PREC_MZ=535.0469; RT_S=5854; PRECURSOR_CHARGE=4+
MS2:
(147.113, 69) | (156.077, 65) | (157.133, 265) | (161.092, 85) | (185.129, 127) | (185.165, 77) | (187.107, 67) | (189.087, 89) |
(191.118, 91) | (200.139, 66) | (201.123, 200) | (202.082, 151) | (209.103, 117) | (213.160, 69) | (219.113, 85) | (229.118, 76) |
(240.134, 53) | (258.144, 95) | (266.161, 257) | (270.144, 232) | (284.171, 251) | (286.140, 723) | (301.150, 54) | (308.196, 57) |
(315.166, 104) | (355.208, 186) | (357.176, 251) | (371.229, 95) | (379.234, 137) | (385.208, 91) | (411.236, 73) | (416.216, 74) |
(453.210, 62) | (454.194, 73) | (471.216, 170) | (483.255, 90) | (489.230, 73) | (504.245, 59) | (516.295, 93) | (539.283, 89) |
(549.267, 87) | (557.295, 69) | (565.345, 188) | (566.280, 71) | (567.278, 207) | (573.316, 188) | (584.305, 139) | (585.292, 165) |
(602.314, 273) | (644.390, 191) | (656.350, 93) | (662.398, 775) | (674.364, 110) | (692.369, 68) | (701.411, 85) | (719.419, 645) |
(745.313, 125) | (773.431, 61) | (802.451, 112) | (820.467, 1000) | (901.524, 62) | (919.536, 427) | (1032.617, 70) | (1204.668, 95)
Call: TSVSNIFAIGDIVTGPPLAHK, probability 99%
Theoretical neutral mass: 2136.1579 Da
Mass error: +0.3 ppm
Matched intensity: 81%
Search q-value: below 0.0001
Taxon: Priestia megaterium
Observed mass: 2136.158 Da
Residues whose order the peaks leave open: T1-S2, V3-N5, F7-I9, G10-D11, P17-L18
Assigned peaks: 820.47 [y8], 662.40 [y6], 286.14 [int IGD], 719.42 [y7], 919.54 [y9], 602.31 [b6], 157.13 [int AI-CO], 266.16 [y2-H2O], 357.18 [b4-H2O], 284.17 [y2], 270.14 [b3-H2O], 201.12 [int VT], 565.35 [y5], 355.21 [y3], 471.22 [b5-H2O], 585.29 [b6-NH3], 202.08 [int SN], 584.31 [b6-H2O], 379.23 [int PPLA], 185.13 [int AI], 209.10 [int AH], 802.45 [y8-H2O], 315.17 [int SNI], 258.14 [int VTG], 1204.67 [y12], 371.23 [int IVTG], 516.30 [int PPLAH], 385.21 [int GDIV], 191.12 [int FA-CO], 189.09 [b2], 161.09 [a2], 219.11 [int FA], 185.17 [int IV-CO], 229.12 [int DI], 489.23 [b5], 1032.62 [y10], 213.16 [int IV], 147.11 [y1], 187.11 [int SV], 901.52 [y9-H2O], 308.20 [int PPL], 301.15 [int VSN], 240.13 [int VTG-H2O]

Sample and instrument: Species: Priestia megaterium NBRC 15308 = ATCC 14581. Sample conditions: strain: NBRC 15308 (ATCC 14581). Proteolysis was carried out with trypsin. The spectra were recorded on Q Exactive.